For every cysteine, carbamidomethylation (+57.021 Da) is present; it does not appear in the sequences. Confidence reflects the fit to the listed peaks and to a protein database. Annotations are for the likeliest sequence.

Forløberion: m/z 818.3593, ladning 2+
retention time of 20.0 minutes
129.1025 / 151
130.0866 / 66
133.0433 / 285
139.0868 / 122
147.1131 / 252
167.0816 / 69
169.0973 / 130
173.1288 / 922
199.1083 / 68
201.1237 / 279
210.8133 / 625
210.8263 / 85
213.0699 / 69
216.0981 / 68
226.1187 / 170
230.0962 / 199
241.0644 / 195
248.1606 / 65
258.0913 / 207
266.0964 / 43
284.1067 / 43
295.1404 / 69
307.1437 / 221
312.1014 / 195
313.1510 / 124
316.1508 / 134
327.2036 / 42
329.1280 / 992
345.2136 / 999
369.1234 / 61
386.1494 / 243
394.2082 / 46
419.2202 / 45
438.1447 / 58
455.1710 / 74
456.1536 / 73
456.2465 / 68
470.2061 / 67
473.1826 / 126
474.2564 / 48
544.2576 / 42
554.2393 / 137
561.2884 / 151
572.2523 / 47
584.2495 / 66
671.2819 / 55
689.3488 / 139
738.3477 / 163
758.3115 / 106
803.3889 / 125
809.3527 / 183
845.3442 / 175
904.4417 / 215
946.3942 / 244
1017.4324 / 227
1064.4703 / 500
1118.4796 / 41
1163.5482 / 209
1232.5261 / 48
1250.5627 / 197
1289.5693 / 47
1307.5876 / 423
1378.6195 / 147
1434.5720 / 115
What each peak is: {"y1 +K": 147.1131, "y2 +T": 248.1606, "y3 +P": 345.2136, "y4 +E": 474.2564, "y5 +S": 561.2884, "y7 +GA": 689.3488, "y8 +N": 803.3889, "y9 +T": 904.4417, "y10 +C": 1064.4703, "y11 +V": 1163.5482, "y12 +S": 1250.5627, "y13 +G": 1307.5876, "y14 +A": 1378.6195, "y15++ +P": 738.3477, "b2 +CP": 258.0913, "b3 +A": 329.1280, "b4 +G": 386.1494, "b5 +S": 473.1826, "b6 +V": 572.2523, "y1-H2O": 129.1025, "y1-NH3": 130.0866, "y3-H2O": 327.2036, "y4-H2O": 456.2465, "y5-NH3": 544.2576, "y13-H2O": 1289.5693, "b5-H2O": 455.1710, "b6-H2O": 554.2393, "a1": 133.0433, "a2": 230.0962, "precursor-H2O++": 809.3527, "int(PA)": 169.0973, "int(PT)": 199.1083, "int(TN)": 216.0981, "int(PAG)": 226.1187, "int(PAGS)": 313.1510}
Best match: CPAGSVCTNGASEPTK [99%]
Molecular formula: C64H106N20O26S2; Explained intensity: 61%; Backbone bonds with an ion: 14 of 15; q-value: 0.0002; Stretches of unproven order: G10-A11

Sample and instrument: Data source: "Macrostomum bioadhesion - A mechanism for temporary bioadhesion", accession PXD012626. Organism of origin: Macrostomum lignano. Experimental condition: strain: DV1; material: tail tissue; extract: deglycosylated. Digestion of the proteins employed trypsin. Which instrument and fragmentation? Q Exactive and HCD.